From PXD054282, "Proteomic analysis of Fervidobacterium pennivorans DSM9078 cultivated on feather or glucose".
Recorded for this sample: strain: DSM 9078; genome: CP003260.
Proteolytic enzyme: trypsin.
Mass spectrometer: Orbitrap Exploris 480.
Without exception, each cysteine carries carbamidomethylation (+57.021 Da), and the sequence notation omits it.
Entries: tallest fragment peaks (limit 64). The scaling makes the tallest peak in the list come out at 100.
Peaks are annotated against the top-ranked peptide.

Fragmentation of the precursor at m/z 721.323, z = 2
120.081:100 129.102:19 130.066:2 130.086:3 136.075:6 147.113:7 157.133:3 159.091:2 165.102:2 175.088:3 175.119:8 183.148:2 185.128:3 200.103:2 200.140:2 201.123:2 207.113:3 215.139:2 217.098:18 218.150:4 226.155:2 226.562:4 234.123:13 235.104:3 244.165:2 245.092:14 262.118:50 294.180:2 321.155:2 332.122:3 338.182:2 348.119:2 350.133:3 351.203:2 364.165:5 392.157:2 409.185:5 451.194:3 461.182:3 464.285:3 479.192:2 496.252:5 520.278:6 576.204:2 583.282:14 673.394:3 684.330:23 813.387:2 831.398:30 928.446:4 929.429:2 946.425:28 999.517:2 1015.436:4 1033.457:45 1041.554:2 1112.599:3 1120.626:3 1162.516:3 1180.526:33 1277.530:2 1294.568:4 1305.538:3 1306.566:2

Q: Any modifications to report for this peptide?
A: No, there is none to report.

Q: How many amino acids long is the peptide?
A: The peptide has 12 residues.

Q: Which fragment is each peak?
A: 175.12 y1 +R; 338.18 y2 +Y; 496.25 y4 +GT; 583.28 y5 +S; 684.33 y6 +T; 831.40 y7 +F; 946.43 y8 +D; 1033.46 y9 +S; 1180.53 y10 +F; 1294.57 y11 +N; 262.12 b2 +FN; 409.19 b3 +F; 321.16 y2-NH3; 813.39 y7-H2O; 1162.52 y10-H2O; 1277.53 y11-NH3; 245.09 b2-NH3; 392.16 b3-NH3; 479.19 b4-NH3; 234.12 a2; 332.12 internal FSD-H2O; 350.13 internal FSD; 120.08 immonium F; 136.08 immonium Y

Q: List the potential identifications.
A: FNFSDFTSGTYR
Conf.: near certain

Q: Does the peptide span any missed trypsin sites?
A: Zero missed sites.

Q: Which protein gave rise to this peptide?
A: Uncharacterized protein (Ferpe_1343, H9UD27), residues 723 to 734.

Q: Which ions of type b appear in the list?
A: b2 and b3.

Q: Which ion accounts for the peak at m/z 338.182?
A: m/z: 338.182 | Ion: y2 | Description: the last 2 residues (YR), charge 1+